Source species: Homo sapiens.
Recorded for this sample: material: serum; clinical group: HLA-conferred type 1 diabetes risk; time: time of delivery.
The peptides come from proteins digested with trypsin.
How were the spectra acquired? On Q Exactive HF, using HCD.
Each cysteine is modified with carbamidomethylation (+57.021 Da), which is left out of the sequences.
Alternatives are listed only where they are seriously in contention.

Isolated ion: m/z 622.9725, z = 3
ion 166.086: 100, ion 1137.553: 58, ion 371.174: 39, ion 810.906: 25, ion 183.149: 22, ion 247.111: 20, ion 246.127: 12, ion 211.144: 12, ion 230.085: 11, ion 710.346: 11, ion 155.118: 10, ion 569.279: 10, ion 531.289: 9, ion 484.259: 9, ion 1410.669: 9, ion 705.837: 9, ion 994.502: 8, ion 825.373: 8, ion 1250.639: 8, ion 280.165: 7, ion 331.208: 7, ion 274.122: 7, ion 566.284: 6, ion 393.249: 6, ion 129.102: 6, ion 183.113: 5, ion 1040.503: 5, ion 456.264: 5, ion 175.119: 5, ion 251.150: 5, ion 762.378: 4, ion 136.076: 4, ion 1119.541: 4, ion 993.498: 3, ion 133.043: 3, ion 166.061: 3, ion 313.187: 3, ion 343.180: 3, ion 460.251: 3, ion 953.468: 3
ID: not identified
Neutral mass: 1865.896 Da